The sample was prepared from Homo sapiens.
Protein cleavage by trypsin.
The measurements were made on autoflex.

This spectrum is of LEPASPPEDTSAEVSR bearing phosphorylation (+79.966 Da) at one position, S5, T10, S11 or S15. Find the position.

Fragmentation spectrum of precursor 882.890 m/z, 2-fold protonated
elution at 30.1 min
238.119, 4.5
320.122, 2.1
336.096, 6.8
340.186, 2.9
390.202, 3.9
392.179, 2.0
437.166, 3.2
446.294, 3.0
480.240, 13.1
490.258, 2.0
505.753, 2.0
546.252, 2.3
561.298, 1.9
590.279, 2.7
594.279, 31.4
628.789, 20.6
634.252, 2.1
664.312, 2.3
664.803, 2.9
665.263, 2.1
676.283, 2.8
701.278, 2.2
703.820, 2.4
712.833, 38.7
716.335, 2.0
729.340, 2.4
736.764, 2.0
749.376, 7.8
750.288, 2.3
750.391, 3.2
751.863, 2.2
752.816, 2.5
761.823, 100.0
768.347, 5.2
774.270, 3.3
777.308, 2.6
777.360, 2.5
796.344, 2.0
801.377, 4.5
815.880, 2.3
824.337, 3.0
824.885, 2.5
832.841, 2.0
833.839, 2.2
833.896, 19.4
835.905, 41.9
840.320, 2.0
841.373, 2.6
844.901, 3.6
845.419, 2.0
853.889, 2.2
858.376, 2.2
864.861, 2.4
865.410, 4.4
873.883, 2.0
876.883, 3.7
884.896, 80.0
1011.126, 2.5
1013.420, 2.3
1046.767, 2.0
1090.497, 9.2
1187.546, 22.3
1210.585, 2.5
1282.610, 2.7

Position of the modification: S5. Written out: LEPAS(ph)PPEDTSAEVSR. y11++ at 594.279, y10+ at 1090.497 and y11+ at 1187.546: consistent with S5, not with T10. The site that agrees with y11++ at 594.279, y10+ at 1090.497 and y11+ at 1187.546 is S5 and not S11. S5 accounts for y11++ at 594.279, y10+ at 1090.497 and y11+ at 1187.546, which S15 cannot do.

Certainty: 99%
Interpreted peaks:
| m/z | ion |
|---|---|
| 336.096 | internal PAS(ph) |
| 340.186 | b3+ |
| 480.240 | b5-H3PO4+ |
| 490.258 | y4+ |
| 561.298 | y5+ |
| 594.279 | y11++ |
| 628.789 | y12-H3PO4++ |
| 664.312 | y13-H3PO4++ |
| 712.833 | y14-H3PO4++ |
| 749.376 | y7+ |
| 752.816 | y14-H2O++ |
| 761.823 | y14++ |
| 777.360 | y15-H3PO4++ |
| 833.896 | p-H3PO4++ |
| 873.883 | p-H2O++ |
| 1090.497 | y10+ |
| 1187.546 | y11+ |